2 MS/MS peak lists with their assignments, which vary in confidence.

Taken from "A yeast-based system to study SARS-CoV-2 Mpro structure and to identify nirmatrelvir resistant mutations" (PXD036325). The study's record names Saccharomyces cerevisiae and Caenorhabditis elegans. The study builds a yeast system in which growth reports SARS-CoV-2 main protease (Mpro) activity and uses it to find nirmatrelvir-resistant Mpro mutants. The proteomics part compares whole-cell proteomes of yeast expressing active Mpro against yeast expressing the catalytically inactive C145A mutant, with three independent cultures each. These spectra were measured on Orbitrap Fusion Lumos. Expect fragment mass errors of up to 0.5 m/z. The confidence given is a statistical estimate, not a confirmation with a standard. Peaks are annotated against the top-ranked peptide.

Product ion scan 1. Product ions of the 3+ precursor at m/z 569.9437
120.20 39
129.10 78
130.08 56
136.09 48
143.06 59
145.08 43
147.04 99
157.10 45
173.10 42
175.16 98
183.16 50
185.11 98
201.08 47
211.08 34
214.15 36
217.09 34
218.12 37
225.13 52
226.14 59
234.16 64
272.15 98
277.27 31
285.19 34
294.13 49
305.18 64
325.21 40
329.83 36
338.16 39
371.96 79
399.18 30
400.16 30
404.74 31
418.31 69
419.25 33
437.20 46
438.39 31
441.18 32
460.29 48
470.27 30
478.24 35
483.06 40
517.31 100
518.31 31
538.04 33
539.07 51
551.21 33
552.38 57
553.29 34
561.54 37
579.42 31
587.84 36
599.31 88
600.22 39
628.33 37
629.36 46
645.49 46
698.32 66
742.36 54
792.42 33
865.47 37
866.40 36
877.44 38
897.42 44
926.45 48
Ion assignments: 147.04 y1 +K; 218.12 y2 +A; 305.18 y3 +S; 418.31 y4 +L; 517.31 y5 +V; 645.49 y6 +Q; 742.36 y7 +P; 371.96 y7++; 399.18 b3 +NFH; 470.27 b4 +A; 599.31 b5 +E; 698.32 b6 +V; 129.10 y1-H2O; 400.16 y4-H2O; 234.16 a2; 120.20 imm(F); 518.31 y5 13C; 600.22 b5 13C
Possible sequences:
  NFHAEVST[Phospho]PQVLSAK - 55%
  NFHAEVS[Phospho]TPQVLSAK - 40%

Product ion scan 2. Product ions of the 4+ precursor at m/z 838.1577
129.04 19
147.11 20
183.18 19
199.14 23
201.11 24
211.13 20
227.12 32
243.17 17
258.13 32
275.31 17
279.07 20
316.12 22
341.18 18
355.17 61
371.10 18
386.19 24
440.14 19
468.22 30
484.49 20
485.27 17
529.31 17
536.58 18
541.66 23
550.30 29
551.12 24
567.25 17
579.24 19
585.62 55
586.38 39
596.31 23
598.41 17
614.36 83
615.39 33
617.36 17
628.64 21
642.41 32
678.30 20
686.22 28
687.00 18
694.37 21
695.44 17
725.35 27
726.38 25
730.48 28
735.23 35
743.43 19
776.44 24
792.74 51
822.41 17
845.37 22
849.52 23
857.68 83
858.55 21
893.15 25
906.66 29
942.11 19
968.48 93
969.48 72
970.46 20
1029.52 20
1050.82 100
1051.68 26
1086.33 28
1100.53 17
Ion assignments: 147.11 y1 +K; 275.31 y2 +Q; 614.36 y5 +PLE; 968.48 y8 +PEQ; 550.30 b8++; 585.62 b9++ +A; 735.23 b12++ +IAD; 792.74 b13++ +N; 906.66 b15++ +LD; 942.11 b16++ +A; 386.19 y3-H2O; 596.31 y5-H2O; 529.31 b4-H3PO4; 857.68 b15-H3PO4++; 893.15 b16-H3PO4++; 1050.82 b19-H3PO4++; 1086.33 b20-H3PO4++; 129.04 a1 or y1-H2O; 628.64 b16+++ or b11-H3PO4++; 642.41 b5-H3PO4 or b10++; 743.43 b6-H3PO4 or b13-H3PO4++; 615.39 y5 13C; 969.48 y8 13C
Possible sequences:
  RRFS[Phospho]ITEEAIADNLDAAEDAIPEQPLEQK - 70%
  RRFSIT[Phospho]EEAIADNLDAAEDAIPEQPLEQK - 30%